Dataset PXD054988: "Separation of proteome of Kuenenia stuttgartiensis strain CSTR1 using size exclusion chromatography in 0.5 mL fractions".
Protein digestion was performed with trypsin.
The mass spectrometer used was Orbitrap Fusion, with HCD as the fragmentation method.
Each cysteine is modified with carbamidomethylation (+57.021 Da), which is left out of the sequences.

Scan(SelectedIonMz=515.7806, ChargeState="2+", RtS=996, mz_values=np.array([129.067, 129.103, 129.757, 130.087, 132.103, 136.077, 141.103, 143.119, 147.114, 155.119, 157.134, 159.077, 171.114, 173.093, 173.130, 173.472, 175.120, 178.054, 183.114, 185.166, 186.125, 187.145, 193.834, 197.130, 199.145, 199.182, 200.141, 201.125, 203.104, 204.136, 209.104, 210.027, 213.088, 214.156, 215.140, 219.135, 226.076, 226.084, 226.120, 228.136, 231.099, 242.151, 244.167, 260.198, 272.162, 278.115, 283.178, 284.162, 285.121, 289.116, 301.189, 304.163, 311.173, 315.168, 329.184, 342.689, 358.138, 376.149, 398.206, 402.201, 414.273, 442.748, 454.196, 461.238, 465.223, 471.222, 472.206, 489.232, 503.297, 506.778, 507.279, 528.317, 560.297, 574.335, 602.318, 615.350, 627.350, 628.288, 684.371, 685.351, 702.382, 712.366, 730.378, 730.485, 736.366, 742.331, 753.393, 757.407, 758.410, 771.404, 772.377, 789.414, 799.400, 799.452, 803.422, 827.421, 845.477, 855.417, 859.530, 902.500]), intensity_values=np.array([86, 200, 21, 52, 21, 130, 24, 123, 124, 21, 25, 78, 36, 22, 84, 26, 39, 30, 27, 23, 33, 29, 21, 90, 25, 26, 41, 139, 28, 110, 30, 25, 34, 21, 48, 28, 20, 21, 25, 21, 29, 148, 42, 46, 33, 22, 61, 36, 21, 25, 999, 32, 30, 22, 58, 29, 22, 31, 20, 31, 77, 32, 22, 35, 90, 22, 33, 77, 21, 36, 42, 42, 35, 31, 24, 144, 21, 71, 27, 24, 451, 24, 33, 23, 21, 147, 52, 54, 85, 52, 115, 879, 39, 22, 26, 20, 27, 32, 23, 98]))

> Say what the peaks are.
y1+ +K at 147.114, y2+ +G at 204.136, y3+ +P at 301.189, y4+ +L at 414.273, y5+ +N at 528.317, y6+ +S at 615.350, y7+ +S at 702.382, y8+ +S at 789.414, y9+ +L at 902.500, b2+ +GA at 129.067, b3+ +L at 242.151, b4+ +S at 329.184, b8+ at 730.378, y1-H2O+ at 129.103, y1-NH3+ at 130.087, y2-H2O+ at 186.125, y3-H2O+ at 283.178, y3-NH3+ at 284.162, y7-H2O+ at 684.371, y7-NH3+ at 685.351, y7-H2O++ at 342.689, y8-H2O+ at 771.404, y9-H2O++ at 442.748, b4-H2O+ at 311.173, b5-H2O+ at 398.206, b8-H2O+ at 712.366, a3+ at 214.156, prec-H2O++ at 506.778, internal LS-CO at 173.130, internal LS-H2O at 183.114, internal NL-CO at 200.141, internal LS at 201.125, internal NL at 228.136, internal ALS at 272.162, internal SSN at 289.116, internal SNL at 315.168, internal SSSN at 376.149, internal SSNL at 402.201, prec-H2O++ 13C at 507.279

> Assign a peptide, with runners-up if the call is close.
{"GALSSSNLPGK": "99%"}

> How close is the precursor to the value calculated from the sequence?
With a calculated m/z of 515.7800, the error comes to +1.1 ppm.

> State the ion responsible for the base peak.
Ion: y3+. m/z: 301.189. Corresponds to the last 3 residues (PGK), charge 1+.

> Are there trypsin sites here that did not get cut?
It has none.

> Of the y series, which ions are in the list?
y1, y2, y3, y4, y5, y6, y7, y8 and y9.